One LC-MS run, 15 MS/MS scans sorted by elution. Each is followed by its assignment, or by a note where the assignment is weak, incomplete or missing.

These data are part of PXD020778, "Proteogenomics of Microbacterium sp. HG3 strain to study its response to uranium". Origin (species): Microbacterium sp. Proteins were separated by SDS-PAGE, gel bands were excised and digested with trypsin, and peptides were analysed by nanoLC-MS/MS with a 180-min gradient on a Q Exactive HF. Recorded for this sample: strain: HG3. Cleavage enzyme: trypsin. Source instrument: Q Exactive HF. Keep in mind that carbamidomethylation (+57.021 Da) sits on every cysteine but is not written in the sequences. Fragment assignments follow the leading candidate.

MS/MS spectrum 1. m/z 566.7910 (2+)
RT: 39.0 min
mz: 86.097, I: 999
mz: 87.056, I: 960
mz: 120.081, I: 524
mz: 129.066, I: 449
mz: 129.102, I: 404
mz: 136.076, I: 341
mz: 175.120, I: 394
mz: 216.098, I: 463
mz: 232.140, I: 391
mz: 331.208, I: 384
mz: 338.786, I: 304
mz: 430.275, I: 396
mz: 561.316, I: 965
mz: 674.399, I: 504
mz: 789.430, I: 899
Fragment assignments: y1+ (175.120), y2+ (232.140), y3+ (331.208), y4+ (430.275), y5+ (561.316), y6+ (674.399), y7+ (789.430), b2+ (129.066), internal-NT (216.098), imm(L/I) (86.097), imm(N) (87.056)
Assignment: GANTDIMVVGR (99%)
Mass error: -2.8 ppm
Precursor neutral mass: 1131.567 Da
Order not fixed by the main ion series: G1-A2, N3-T4

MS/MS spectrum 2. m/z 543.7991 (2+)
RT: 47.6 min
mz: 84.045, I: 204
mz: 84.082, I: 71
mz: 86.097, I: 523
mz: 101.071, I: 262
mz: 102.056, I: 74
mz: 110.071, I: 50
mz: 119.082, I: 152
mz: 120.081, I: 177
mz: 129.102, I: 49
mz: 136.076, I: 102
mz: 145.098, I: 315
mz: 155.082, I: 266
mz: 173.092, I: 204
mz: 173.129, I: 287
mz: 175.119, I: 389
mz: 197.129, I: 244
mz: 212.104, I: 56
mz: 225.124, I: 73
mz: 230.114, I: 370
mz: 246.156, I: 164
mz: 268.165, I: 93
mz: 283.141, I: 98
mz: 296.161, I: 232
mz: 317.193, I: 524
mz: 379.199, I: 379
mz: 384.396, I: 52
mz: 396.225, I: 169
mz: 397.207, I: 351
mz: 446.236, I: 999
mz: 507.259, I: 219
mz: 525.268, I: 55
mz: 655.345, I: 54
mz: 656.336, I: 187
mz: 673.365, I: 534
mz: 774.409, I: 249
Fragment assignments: y1+ (175.119), y2+ (246.156), y3+ (317.193), y4+ (446.236), y6+ (673.365), y7+ (774.409), y6-NH3+ (656.336), y7-NH3++ (379.199), b2-NH3+ (225.124), b3-NH3+ (296.161), b4-H2O+ (396.225), b4-NH3+ (397.207), b5-NH3+ (525.268), a1+ (101.071), internal-AT-CO (145.098), internal-AT-H2O (155.082), internal-AT (173.092), internal-TQ-H2O (212.104), internal-TQ (230.114), imm(E-H2O) (84.045), imm(L/I) (86.097), imm(E) (102.056)
Assignment: QLATQVEAAR (99%)
Mass error: +0.7 ppm
Precursor neutral mass: 1085.584 Da
Order not fixed by the main ion series: Q1-A3, Q5-V6

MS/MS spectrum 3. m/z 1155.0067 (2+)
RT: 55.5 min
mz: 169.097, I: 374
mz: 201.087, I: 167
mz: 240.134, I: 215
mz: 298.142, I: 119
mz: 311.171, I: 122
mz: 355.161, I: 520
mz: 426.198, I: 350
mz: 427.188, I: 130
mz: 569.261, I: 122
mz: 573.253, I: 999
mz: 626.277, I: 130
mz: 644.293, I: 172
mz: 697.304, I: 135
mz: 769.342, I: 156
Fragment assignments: y6+ (573.253), y7+ (644.293), b2+ (201.087), b6+ (569.261), b8+ (769.342), y7-H2O+ (626.277), internal-AP (169.097), internal-APA (240.134), internal-EAP (298.142), internal-APAA (311.171), internal-PAAD (355.161), internal-PAEE (427.188)
Assignment: AEAPAEEAPAAADAEAAEAPAADAE (60%); something else (40%)
Precursor neutral mass: 2307.999 Da

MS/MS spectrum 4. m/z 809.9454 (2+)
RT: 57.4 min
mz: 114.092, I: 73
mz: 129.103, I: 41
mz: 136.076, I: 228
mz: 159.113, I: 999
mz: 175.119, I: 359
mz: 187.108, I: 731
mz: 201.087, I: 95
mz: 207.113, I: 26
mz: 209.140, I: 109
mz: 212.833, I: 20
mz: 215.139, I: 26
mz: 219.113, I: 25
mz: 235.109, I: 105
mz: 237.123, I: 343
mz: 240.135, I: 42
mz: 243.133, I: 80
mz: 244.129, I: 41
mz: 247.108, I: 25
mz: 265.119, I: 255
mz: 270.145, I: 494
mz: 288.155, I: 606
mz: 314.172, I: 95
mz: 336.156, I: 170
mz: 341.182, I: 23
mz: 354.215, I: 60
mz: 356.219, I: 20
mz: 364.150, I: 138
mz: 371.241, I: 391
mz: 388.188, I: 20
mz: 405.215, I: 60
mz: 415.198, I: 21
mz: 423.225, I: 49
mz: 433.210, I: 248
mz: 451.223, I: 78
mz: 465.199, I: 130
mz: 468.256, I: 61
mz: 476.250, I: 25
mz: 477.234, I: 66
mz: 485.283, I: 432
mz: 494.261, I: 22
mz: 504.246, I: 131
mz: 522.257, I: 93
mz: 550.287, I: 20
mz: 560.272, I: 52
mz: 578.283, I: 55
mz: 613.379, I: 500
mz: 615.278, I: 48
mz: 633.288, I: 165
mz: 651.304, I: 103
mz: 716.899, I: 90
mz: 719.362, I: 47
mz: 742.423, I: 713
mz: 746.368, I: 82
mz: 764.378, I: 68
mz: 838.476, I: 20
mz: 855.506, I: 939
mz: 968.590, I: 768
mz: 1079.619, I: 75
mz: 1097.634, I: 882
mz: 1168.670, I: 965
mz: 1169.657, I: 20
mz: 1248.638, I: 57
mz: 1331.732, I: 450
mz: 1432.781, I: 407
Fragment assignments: y1+ (175.119), y3+ (371.241), y4+ (485.283), y5+ (613.379), y6+ (742.423), y7+ (855.506), y8+ (968.590), y9+ (1097.634), y10+ (1168.670), y11+ (1331.732), y12+ (1432.781), y12++ (716.899), b2+ (187.108), b3+ (288.155), b4+ (451.223), b5+ (522.257), b6+ (651.304), b7+ (764.378), b11+ (1248.638), y3-NH3+ (354.215), y4-NH3+ (468.256), y7-NH3+ (838.476), y9-H2O+ (1079.619), b3-H2O+ (270.145), b4-H2O+ (433.210), b5-H2O+ (504.246), b6-H2O+ (633.288), b7-H2O+ (746.368), a2+ (159.113), a4+ (423.225), a5+ (494.261), internal-AE (201.087), internal-YA-CO (207.113), internal-EL-CO (215.139), internal-YA (235.109), internal-TY-CO (237.123), internal-EL (243.133), internal-TY-H2O (247.108), internal-TY (265.119), internal-AEL (314.172), internal-TYA (336.156), internal-ELL (356.219), internal-YAE (364.150), internal-TYAE (465.199), internal-YAEL (477.234), imm(Y) (136.076)
Assignment: SVTYAELLEKNPVR (99%)
Mass error: +2.2 ppm
Precursor neutral mass: 1617.876 Da
Order not fixed by the main ion series: S1-V2, P12-V13

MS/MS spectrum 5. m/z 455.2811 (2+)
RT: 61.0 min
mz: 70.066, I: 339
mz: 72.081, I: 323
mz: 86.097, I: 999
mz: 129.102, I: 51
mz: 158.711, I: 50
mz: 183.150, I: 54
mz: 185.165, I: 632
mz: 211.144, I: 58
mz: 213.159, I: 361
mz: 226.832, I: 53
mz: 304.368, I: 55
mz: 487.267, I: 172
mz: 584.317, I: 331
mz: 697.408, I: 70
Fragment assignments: y4+ (487.267), y5+ (584.317), y6+ (697.408), b2+ (213.159), y1-H2O+ (129.102), a2+ (185.165), internal-LP-CO (183.150), internal-LP (211.144), imm(P) (70.066), imm(V) (72.081), imm(L/I) (86.097)
Assignment: LVLPPGWK (90%)
Mass error: -0.8 ppm
Precursor neutral mass: 908.548 Da
Order not fixed by the main ion series: L1-V2, P5-K8

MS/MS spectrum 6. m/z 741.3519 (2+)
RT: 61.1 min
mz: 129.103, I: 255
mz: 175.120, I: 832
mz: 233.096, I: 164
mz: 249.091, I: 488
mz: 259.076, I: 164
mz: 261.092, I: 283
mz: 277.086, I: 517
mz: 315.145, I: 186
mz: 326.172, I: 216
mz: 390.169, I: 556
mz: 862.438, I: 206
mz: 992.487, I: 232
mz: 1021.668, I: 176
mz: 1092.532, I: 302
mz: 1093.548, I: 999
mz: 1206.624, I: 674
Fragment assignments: y1+ (175.120), y7+ (862.438), y9+ (1092.532), b2+ (277.086), b3+ (390.169), b2-H2O+ (259.076), b3-CH4SO+ (326.172), a2+ (249.091)
Assignment: M[+15.9949]ELTEDTWSVVR (90%)
Mass error: +1.7 ppm
Precursor neutral mass: 1480.689 Da
Order not fixed by the main ion series: M1-E2, T4-E5, D6-V11

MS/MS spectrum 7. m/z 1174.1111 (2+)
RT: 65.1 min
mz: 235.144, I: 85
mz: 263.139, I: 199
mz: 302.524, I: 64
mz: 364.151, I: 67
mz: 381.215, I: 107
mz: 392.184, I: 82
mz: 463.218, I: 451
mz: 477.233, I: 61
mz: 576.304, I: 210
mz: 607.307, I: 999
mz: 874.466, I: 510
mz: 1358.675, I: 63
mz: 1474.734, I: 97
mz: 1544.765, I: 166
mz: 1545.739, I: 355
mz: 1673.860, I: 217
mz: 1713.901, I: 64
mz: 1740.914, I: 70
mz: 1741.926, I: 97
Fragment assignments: y3+ (381.215), y5+ (607.307), y8+ (874.466), y14+ (1544.765), b2+ (263.139), b3+ (392.184), b4+ (463.218), b5+ (576.304), b16+ (1740.914), a2+ (235.144), internal-YEA (364.151), internal-YEAI (477.233), b16+ iso1 (1741.926)
Assignment: VYEAIVKGENIQEPGIPESFK (90%)
Mass error: -1.3 ppm
Precursor neutral mass: 2346.208 Da
Order not fixed by the main ion series: V1-Y2, V6-K7, G8-E13, P14-I16, P17-E18, S19-K21

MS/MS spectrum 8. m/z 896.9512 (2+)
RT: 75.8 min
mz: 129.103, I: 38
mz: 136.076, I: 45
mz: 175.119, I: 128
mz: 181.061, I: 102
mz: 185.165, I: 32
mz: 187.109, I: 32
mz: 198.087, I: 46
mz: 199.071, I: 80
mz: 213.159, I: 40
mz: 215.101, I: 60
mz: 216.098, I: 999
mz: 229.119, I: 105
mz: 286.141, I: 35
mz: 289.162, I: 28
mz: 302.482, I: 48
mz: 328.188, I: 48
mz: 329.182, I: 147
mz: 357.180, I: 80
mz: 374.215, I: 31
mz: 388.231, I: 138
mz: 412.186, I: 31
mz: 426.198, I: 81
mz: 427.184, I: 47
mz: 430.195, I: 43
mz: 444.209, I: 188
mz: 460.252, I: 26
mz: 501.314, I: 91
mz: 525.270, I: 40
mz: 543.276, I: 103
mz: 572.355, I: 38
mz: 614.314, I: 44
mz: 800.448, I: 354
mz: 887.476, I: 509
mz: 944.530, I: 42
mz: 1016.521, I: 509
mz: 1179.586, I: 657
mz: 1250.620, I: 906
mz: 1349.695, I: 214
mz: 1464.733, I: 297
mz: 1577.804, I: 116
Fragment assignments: y1+ (175.119), y2+ (289.162), y3+ (388.231), y4+ (501.314), y5+ (572.355), y7+ (800.448), y8+ (887.476), y9+ (1016.521), y10+ (1179.586), y11+ (1250.620), y12+ (1349.695), y14+ (1577.804), b2+ (216.098), b3+ (329.182), b4+ (444.209), b5+ (543.276), b6+ (614.314), b2-H2O+ (198.087), b2-NH3+ (199.071), b4-H2O+ (426.198), b4-NH3+ (427.184), b5-H2O+ (525.270), internal-IV-CO (185.165), internal-DV-CO (187.109), internal-IV (213.159), internal-DV (215.101), internal-ID (229.119), internal-DVA (286.141), internal-IDV (328.188), internal-QID (357.180), imm(Y) (136.076)
Assignment: SQIDVAYESPMAIVNR (99%)
Mass error: +3.0 ppm
Precursor neutral mass: 1791.888 Da
Order not fixed by the main ion series: S1-Q2, P10-M11

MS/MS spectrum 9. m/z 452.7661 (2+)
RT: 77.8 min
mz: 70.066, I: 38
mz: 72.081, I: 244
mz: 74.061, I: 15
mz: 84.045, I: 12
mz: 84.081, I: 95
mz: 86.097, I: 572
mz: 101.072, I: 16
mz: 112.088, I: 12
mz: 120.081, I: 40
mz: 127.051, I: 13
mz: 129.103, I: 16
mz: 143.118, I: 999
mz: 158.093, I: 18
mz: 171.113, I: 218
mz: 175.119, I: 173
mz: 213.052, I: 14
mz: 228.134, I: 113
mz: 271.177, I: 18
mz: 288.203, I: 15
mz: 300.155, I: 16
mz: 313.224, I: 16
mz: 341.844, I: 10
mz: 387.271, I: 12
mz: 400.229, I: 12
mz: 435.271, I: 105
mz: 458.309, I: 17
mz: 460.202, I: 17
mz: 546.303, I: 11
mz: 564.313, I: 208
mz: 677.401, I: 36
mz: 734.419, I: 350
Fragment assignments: y1+ (175.119), y2+ (288.203), y3+ (435.271), y4+ (564.313), y5+ (677.401), y6+ (734.419), b2+ (171.113), b3+ (228.134), y1-NH3+ (158.093), y2-NH3+ (271.177), y4-H2O+ (546.303), a2+ (143.118), internal-GLE (300.155), imm(E-H2O) (84.045), imm(L/I) (86.097), imm(R-NH3) (112.088), imm(F) (120.081)
Assignment: GLGLEFLR (99%)
Mass error: -0.2 ppm
Precursor neutral mass: 903.518 Da
Order not fixed by the main ion series: G1-L2

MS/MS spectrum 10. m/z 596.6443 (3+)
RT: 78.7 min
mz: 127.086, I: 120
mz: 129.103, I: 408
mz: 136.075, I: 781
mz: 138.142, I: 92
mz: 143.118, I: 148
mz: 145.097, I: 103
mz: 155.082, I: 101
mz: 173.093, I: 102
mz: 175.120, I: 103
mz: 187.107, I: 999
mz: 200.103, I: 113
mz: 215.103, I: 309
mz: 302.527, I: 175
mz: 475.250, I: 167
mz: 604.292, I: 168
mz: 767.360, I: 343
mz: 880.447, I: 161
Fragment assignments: y4+ (475.250), y5+ (604.292), y6+ (767.360), y7+ (880.447), b2+ (215.103), y1-H2O+ (129.103), a2+ (187.107), internal-GP-CO (127.086), internal-GP (155.082), internal-AQ (200.103), imm(Y) (136.075)
Assignment: DVGPVAANLALYEAQEK (90%)
Mass error: +0.5 ppm
Precursor neutral mass: 1786.911 Da
Order not fixed by the main ion series: D1-V2, G3-A10, A14-K17

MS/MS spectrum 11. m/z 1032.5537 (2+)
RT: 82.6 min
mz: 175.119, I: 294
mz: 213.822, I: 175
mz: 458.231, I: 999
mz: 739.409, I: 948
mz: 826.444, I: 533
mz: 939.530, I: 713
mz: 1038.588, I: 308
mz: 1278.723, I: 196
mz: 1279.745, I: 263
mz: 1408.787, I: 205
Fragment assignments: y1+ (175.119), y4+ (458.231), y7+ (739.409), y8+ (826.444), y9+ (939.530), y10+ (1038.588), y12+ (1279.745), y13+ (1408.787)
Assignment: AVLGEGEEQLVLSPAIPADR (90%)
Mass error: +1.4 ppm
Precursor neutral mass: 2063.093 Da
Order not fixed by the main ion series: A1-E7, Q9-L10, P14-I16, P17-D19

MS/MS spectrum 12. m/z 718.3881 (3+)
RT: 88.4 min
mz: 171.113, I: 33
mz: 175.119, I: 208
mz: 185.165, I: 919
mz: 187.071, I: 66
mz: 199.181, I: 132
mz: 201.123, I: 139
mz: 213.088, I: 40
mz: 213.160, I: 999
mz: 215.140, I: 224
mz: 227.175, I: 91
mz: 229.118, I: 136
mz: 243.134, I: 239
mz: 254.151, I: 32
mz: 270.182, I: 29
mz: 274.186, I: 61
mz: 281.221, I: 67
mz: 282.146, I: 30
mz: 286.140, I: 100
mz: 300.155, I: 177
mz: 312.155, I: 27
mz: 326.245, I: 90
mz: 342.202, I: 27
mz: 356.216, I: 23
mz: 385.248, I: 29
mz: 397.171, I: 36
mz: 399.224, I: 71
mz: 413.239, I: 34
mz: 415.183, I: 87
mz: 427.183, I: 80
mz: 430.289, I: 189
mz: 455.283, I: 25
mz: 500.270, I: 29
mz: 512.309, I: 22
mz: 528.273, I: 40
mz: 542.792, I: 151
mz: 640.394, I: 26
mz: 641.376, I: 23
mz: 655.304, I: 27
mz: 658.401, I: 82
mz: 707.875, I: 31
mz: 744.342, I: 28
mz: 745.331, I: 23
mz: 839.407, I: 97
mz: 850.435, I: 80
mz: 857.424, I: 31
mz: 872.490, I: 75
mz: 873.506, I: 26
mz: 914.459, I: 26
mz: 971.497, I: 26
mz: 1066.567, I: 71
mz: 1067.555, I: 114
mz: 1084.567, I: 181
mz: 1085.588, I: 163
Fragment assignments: y1+ (175.119), y2+ (274.186), y3+ (430.289), y5+ (658.401), y7+ (872.490), y9+ (1084.567), y9++ (542.792), y16++ (914.459), b2+ (213.160), b3+ (326.245), b4+ (455.283), b5+ (512.309), y5-H2O+ (640.394), y5-NH3+ (641.376), y9-H2O+ (1066.567), y9-NH3+ (1067.555), a2+ (185.165), internal-GI (171.113), internal-EG (187.071), internal-LI-CO (199.181), internal-ID-CO (201.123), internal-DP (213.088), internal-IT (215.140), internal-LI (227.175), internal-ID (229.118), internal-IE (243.134), internal-IEG-H2O (282.146), internal-GID (286.140), internal-IEG (300.155), internal-PDV (312.155), internal-IDI (342.202), internal-LIE (356.216), internal-GIDI (399.224), internal-LIEG (413.239), internal-EGID (415.183), internal-DPDV (427.183)
Assignment: VLIEGIDITDPDVDIDRVR (99%)
Mass error: +2.3 ppm
Precursor neutral mass: 2152.142 Da
Order not fixed by the main ion series: V1-L2, I6-D10, P11-D12, V13-D14, I15-D16

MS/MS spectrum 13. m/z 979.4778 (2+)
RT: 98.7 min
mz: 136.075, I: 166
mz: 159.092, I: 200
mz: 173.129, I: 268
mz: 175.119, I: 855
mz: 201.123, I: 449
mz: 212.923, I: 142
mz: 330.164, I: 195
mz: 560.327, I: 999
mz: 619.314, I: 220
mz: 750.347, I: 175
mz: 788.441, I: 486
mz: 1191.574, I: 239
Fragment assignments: y1+ (175.119), y5+ (560.327), y7+ (788.441), b2+ (201.123), b3+ (330.164), b6+ (619.314), b7+ (750.347), y11-NH3+ (1191.574), a2+ (173.129)
Assignment: SLEAFAMFASDLDAASRR (90%)
Mass error: +2.4 ppm
Precursor neutral mass: 1956.941 Da
Order not fixed by the main ion series: S1-L2, A4-A6, F8-D11, L12-D13, A14-R17

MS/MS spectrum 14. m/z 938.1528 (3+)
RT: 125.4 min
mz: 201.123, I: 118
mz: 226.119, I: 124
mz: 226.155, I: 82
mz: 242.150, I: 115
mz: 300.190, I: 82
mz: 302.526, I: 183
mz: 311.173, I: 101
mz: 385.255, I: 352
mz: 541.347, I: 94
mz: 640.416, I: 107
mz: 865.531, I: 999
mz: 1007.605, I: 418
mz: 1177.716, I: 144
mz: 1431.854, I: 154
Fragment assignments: y3+ (385.255), y5+ (541.347), y6+ (640.416), y8+ (865.531), y10+ (1007.605), y12+ (1177.716), b2+ (201.123), b3+ (300.190), internal-PQ (226.119), internal-GLA (242.150), internal-PGVG (311.173)
Assignment: SLVADMFETMDAAPGVGLAAPQVGVPLR (90%)
Mass error: +2.4 ppm
Precursor neutral mass: 2811.437 Da
Order not fixed by the main ion series: S1-L2, A4-V16, G17-L18, P21-Q22, G24-V25, P26-R28

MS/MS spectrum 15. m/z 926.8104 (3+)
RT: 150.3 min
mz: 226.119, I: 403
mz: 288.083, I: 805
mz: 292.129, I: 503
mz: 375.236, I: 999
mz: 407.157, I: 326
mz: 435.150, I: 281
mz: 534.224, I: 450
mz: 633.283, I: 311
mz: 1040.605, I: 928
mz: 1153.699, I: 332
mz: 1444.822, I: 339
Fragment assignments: y3+ (375.236), y9+ (1040.605), y10+ (1153.699), y12+ (1444.822), b3+ (288.083), b4+ (435.150), b5+ (534.224), b6+ (633.283), a4+ (407.157), internal-PQ (226.119), internal-YQ (292.129)
Assignment: DGDFVVTLGCGNVYQIIPQVLDSLR (90%)
Mass error: +1.3 ppm
Precursor neutral mass: 2777.409 Da
Order not fixed by the main ion series: D1-D3, T7-V13, Y14-Q15, I17-D22, S23-R25